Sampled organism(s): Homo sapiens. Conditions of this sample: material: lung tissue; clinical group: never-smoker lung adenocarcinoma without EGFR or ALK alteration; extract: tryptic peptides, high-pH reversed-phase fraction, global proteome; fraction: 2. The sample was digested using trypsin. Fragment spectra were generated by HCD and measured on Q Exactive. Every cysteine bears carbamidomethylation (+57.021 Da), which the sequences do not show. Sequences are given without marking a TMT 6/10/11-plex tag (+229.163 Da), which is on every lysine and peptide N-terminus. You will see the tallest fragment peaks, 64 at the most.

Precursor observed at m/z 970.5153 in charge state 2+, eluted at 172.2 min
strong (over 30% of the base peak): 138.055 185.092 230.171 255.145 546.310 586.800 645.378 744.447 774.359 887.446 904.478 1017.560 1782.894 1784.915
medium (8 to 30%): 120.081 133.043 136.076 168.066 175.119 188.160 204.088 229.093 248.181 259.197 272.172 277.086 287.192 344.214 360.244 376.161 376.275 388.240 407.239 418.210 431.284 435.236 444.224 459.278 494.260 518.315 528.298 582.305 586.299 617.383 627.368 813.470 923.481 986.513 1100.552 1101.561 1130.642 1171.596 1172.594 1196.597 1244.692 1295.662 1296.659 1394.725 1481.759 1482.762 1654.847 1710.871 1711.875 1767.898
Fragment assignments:
| m/z | ion |
|---|---|
| 175.12 | y1 |
| 272.17 | y2 |
| 435.24 | y3 |
| 582.31 | y4 |
| 923.48 | y7 |
| 1196.60 | y9 |
| 1295.66 | y10 |
| 1394.73 | y11 |
| 1481.76 | y12 |
| 287.19 | b1 |
| 388.24 | b2 |
| 459.28 | b3 |
| 546.31 | b4 |
| 645.38 | b5 |
| 744.45 | b6 |
| 904.48 | b7 |
| 1017.56 | b8 |
| 1130.64 | b9 |
| 1244.69 | b10 |
| 255.15 | y2-NH3 |
| 418.21 | y3-NH3 |
| 528.30 | b4-H2O |
| 627.37 | b5-H2O |
| 259.20 | a1 |
| 360.24 | a2 |
| 431.28 | a3 |
| 518.32 | a4 |
| 617.38 | a5 |
| 229.09 | internal NN |
| 376.16 | internal NNF |
| 120.08 | F immonium |
| 133.04 | C(cam) immonium |
| 136.08 | Y immonium |
| 230.17 | whole tag |
| 1296.66 | y10 iso1 |
| 1482.76 | y12 iso1 |
ID: GTASVVCLLNNFYPR [high]
Cleavages seen: 14 of 14; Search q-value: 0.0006